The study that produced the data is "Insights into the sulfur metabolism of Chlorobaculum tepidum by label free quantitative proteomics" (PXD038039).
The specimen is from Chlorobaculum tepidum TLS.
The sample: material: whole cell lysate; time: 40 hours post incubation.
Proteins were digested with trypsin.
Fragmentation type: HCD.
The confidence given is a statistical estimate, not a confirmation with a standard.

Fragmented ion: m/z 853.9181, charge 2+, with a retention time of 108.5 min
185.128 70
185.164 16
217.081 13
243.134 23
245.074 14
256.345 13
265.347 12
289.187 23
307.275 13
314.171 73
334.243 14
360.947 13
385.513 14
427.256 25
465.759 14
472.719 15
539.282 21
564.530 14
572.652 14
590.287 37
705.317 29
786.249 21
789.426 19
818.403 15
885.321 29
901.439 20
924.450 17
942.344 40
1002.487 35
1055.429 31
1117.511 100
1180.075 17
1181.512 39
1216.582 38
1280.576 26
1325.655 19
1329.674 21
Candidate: AIELVDTM[+15.9949]IDNATER
Est. probability: 99%
Modifications: oxidation on M8 | Elemental formula: C70H119N19O28S | Monoisotopic mass: 1705.8193 Da | Precursor error: +1.4 ppm | Matched intensity: 52% | Bond coverage: 7 of 14 | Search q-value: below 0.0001 | Source protein: Membrane protein, putative (CT0740, Q8KEE9) | Position in protein: 328-342 | Order taken from the database: A1-I2, D6-M8, N11-R15
Assignments: 1117.51 (y10-CH4SO); 314.17 (b3); 185.13 (b2); 1181.51 (y10); 1216.58 (y11-CH4SO); 590.29 (y5); 1002.49 (y9-CH4SO); 705.32 (y6); 1280.58 (y11); 427.26 (b4); 901.44 (y8-CH4SO); 818.40 (y7)